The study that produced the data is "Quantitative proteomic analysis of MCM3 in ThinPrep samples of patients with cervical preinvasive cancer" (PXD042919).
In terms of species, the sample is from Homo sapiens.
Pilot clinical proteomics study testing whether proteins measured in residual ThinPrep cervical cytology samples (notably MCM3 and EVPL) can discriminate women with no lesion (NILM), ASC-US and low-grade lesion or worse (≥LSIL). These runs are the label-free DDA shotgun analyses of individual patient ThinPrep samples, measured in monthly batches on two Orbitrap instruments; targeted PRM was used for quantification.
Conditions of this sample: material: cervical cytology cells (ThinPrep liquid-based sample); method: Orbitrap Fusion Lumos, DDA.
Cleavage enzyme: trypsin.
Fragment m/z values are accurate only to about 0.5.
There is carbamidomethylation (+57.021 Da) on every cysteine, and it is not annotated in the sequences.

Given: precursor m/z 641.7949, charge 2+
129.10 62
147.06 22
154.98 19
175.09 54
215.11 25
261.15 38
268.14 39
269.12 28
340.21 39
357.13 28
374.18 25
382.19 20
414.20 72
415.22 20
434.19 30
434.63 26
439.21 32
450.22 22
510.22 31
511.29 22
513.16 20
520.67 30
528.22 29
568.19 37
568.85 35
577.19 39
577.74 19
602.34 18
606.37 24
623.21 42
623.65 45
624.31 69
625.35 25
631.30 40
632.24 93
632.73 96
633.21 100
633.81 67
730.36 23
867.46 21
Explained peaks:
129.10: a1
175.09: y1
268.14: b2-H2O
357.13: y3-H2O
414.20: b3
415.22: b3 M+1
577.19: y5 or b4
632.73: precursor-H2O^2
Candidate: REQYEAMAER (about even)
Measured neutral mass: 1281.575 Da